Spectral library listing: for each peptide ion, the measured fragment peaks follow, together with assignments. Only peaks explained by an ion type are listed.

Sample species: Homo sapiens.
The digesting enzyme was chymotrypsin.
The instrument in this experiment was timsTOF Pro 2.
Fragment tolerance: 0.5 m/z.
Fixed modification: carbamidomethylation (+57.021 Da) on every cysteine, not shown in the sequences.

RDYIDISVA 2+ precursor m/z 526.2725
435.2 ... 0.11 b3
504.2 ... 0.15 y5
517.3 ... 0.05 precursor-H2O^2
520.3 ... 0.09 a4
548.3 ... 0.16 b4
617.3 ... 0.16 y6
663.3 ... 1.00 b5
664.3 ... 0.28 b5 M+1
759.4 ... 0.06 b6-NH3
776.4 ... 0.32 b6
777.4 ... 0.13 b6 M+1
835.4 ... 0.10 a7
845.4 ... 0.75 b7-H2O
846.4 ... 0.40 b7-H2O M+1
863.4 ... 0.68 b7
864.4 ... 0.21 b7 M+1
Estimated probability: 0.99